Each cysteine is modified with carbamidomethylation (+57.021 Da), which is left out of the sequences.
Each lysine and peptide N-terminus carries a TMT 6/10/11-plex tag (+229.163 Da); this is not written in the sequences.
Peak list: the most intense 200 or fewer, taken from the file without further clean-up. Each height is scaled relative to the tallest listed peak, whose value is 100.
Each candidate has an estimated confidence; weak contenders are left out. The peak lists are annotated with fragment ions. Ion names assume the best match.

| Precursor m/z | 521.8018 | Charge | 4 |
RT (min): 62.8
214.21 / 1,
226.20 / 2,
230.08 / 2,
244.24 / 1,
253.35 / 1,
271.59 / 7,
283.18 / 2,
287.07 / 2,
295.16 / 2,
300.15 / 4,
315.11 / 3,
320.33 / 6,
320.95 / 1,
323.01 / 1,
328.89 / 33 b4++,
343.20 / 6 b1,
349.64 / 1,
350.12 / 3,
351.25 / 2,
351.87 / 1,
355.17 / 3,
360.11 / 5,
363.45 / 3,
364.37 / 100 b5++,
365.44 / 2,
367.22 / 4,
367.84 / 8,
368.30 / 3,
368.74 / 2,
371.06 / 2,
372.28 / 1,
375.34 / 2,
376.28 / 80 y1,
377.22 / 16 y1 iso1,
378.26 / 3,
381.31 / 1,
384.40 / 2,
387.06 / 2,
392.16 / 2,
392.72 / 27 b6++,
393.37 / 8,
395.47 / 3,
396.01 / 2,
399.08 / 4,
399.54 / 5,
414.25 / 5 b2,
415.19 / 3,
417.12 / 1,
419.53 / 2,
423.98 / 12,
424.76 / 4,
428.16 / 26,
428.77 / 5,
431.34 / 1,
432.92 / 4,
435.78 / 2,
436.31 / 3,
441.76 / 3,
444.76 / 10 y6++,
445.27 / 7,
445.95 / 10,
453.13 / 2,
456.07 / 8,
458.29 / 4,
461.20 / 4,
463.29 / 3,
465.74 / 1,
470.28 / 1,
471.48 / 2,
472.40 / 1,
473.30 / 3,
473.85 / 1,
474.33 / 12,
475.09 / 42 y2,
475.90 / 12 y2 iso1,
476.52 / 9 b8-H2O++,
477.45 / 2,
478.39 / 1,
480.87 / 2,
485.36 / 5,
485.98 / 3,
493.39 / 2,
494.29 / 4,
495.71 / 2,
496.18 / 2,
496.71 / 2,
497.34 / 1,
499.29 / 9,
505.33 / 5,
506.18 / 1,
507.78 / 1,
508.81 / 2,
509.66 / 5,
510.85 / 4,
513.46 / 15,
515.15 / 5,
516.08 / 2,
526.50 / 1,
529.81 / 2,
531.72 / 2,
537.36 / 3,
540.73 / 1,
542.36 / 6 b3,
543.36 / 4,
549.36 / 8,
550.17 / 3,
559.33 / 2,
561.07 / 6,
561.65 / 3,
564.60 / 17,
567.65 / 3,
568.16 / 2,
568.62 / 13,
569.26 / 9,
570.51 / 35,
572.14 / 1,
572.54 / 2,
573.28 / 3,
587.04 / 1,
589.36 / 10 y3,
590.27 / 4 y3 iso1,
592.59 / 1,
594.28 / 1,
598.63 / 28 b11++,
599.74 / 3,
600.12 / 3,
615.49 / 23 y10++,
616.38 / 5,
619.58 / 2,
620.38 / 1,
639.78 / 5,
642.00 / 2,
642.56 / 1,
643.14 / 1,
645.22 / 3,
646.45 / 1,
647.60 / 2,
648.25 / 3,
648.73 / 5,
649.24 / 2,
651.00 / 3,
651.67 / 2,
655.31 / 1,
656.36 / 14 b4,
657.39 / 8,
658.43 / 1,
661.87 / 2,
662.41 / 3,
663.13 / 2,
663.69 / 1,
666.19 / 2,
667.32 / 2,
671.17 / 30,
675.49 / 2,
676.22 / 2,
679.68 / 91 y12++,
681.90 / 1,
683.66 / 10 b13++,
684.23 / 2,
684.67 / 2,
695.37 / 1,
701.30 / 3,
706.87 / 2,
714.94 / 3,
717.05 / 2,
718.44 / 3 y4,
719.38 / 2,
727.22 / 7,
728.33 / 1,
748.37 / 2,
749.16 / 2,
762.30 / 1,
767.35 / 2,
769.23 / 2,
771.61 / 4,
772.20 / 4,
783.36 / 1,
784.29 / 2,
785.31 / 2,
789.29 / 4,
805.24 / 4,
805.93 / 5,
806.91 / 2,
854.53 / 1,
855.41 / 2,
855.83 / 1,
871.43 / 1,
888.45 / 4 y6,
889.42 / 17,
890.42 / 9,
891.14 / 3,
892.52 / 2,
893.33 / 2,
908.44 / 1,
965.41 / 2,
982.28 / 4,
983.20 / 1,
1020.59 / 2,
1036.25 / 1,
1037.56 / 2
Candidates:
1. IAQNAGANGAVVAENVK (0.99)
Chemical formula: C84[13C]8H156N24[15N]2O28 | Monoisotopic mass: 2083.1791 Da | Error: -0.5 ppm | Matched intensity: 45% | Measured neutral mass: 2083.178 Da | Order taken from the database: N8-V11, V12-A13

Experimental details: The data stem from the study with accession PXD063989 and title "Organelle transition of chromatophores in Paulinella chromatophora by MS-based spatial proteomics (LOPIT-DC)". Sampled organism(s): Paulinella chromatophora. Recorded for this sample: material: cells; channels: 10 differential centrifugation fractions plus whole cell lysate. Protease used: trypsin. These are CID spectra acquired on Orbitrap Fusion Lumos. Expect fragment mass errors of up to 0.5 m/z.